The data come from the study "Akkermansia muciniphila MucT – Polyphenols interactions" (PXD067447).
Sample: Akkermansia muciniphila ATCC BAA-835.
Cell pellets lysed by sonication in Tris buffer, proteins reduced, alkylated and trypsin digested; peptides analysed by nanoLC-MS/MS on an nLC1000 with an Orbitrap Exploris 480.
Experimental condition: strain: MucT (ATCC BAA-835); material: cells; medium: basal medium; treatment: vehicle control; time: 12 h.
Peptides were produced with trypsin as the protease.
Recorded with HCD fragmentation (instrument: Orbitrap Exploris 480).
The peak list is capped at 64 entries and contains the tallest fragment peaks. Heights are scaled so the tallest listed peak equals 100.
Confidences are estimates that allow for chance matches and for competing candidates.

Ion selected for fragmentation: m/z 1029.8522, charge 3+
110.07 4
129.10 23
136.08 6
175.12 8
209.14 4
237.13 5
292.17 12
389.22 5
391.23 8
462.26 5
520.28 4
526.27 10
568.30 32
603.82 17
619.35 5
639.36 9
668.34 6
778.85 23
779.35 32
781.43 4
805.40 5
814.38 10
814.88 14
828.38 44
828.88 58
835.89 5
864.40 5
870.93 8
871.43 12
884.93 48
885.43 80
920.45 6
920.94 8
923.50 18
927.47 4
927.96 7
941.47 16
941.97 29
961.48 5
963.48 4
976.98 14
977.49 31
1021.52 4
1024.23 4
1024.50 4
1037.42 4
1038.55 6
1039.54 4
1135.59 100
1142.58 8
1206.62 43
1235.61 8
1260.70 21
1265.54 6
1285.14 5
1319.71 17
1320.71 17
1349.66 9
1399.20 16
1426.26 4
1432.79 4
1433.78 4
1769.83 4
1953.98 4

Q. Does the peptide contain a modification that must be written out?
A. No modifications to list.

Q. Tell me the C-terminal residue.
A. Arginine, written R.

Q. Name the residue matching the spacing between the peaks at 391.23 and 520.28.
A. gap=129.05; residue=glutamate (E); residue mass=129.04

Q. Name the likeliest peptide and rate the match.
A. YKVEVADSRDDYDVLIAPDGNILHVDR
How sure: very strong
Other possibilities: nothing close

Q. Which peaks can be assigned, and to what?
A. 110.07 Imm-H | 136.08 Imm-Y | 175.12 y1 | 209.14 HV-CO internal | 237.13 HV internal | 292.17 b2 | 389.22 y3 | 391.23 b3 | 462.26 y8++ | 520.28 b4 | 526.27 y4 | 568.30 y10++ | 603.82 y11++ | 619.35 b5 | 639.36 y5 | 778.85 b13++ | 779.35 b13++ iso1 | 805.40 b7 | 828.38 b14++ | 828.88 b14++ iso1 | 884.93 b15++ | 885.43 b15++ iso1 | 923.50 y8 | 941.47 b16++ | 941.97 b16++ iso1 | 976.98 b17++ | 977.49 b17++ iso1 | 1135.59 y10 | 1206.62 y11 | 1319.71 y12 | 1320.71 y12 iso1 | 1432.79 y13 | 1433.78 y13 iso1

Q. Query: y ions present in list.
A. y1, y3, y4, y5, y8, y10, y11, y12 and y13.